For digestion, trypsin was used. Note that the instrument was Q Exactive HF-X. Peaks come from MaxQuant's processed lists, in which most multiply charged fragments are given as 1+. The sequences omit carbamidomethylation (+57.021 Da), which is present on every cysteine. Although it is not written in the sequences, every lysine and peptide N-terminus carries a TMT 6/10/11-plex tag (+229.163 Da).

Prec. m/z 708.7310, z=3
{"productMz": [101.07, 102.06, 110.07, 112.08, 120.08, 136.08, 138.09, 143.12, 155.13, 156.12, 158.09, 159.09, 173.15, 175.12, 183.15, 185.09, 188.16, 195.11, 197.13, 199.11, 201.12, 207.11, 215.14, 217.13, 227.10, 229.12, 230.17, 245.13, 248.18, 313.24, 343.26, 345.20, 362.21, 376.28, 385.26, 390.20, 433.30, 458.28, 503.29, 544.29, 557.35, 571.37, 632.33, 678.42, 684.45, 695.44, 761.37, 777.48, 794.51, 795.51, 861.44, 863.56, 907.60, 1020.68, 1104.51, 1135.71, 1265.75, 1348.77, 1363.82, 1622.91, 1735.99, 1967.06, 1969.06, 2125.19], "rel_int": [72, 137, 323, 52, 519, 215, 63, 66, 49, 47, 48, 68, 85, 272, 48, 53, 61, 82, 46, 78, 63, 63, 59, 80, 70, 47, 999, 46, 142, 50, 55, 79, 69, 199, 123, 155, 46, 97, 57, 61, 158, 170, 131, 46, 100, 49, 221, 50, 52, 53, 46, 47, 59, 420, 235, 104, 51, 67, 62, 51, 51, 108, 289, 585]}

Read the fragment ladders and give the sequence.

Precursor (3+) at m/z 708.7310: neutral mass 2123.171 Da.

Stepping through the y ions from the C-terminus, beginning from water plus a proton (19.018):
y1 175.12: +156.10 = R
y3 695.44: +520.32 = maybe K(+229.16) + Y; order not shown
y4 794.51: +99.07 = V
y5 907.60: +113.09 = L/I
y6 1020.68: +113.08 = L/I
y7 1135.71: +115.03 = D
y9 1363.82: +228.11 = maybe D + L/I, or E + V, or M + P; order not shown
From the last y ion to the intact peptide (MH+): 760.36 = an unassigned stretch

The b series goes from the N-terminus, and its starting value is a proton (1.007):
b1 390.20: +389.19 = C(+57.02) with the terminal +229.16
b2 503.29: +113.09 = L/I
b3 632.33: +129.04 = E
b4 761.37: +129.04 = E
b? 1104.51: +343.14 = an unassigned stretch

So far the sequence reads CLEE(228.11 Da)DLLV(520.32 Da)R, with masses in place of the unread parts. Mass does not tell L from I, so L stands for either.

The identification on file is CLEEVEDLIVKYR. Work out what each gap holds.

The gap of 228.11 is VE, calculated 228.111.
The gap of 520.32 is K[TMT6plex]Y, calculated 520.321.
Peptide mass: 2123.170 Da (calculated).

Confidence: 0.99
Ions assigned:
175.12  y1
695.44  y3
794.51  y4
907.60  y5
1020.68  y6
1135.71  y7
1363.82  y9
390.20  b1
503.29  b2
632.33  b3
761.37  b4
1104.51  b7
158.09  y1-NH3
678.42  y3-NH3
777.48  y4-NH3
362.21  a1
102.06  imm. E
136.08  imm. Y
230.17  intact tag
795.51  y4 isotope